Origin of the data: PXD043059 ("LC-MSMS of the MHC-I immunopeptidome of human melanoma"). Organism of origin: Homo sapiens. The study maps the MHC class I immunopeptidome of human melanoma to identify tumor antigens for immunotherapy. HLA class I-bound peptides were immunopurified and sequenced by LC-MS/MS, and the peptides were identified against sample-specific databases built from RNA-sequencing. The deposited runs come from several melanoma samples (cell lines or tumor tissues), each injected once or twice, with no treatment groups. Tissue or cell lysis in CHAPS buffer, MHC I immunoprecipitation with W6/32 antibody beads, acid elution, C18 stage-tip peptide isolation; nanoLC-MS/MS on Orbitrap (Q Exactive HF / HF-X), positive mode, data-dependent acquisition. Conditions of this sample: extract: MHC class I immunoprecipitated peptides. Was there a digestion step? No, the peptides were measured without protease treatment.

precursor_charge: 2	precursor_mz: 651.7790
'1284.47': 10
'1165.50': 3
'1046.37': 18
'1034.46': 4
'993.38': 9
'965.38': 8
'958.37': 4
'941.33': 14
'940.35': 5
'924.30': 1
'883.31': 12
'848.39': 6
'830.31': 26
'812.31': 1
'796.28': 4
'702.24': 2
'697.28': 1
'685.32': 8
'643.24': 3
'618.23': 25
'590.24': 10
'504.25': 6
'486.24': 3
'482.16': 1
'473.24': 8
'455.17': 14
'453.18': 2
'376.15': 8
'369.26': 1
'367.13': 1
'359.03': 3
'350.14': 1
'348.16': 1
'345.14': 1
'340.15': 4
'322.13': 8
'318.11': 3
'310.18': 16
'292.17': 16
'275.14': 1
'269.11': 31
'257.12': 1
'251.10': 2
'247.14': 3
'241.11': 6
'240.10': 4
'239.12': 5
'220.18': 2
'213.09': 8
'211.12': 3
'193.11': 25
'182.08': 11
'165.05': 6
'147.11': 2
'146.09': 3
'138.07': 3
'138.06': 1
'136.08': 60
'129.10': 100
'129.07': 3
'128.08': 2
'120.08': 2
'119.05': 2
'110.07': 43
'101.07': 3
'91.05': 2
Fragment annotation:
182.08	y1+
310.18	y2+
473.24	y3+
685.32	y5+
848.39	y6+
1034.46	y8+
1165.50	y9+
269.11	b2+
340.15	b3+
455.17	b4+
618.23	b5+
830.31	b7+
993.38	b8+
292.17	y2-H2O+
322.13	b3-H2O+
697.28	b6-H2O+
812.31	b7-H2O+
241.11	a2+
590.24	a5+
965.38	a8+
213.09	int(PD)
318.11	int(MAD)
350.14	int(ADY)
376.15	int(DYP)
504.25	int(PDYK)
110.07	H immonium
136.08	Y immonium
First choice: HMADYPDYKY
Confidence: 99%
Other possibilities: none in contention
Calculated monoisotopic mass: 1301.5387 Da | Error: +3.7 ppm | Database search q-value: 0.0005 | Precursor neutral mass: 1301.543 Da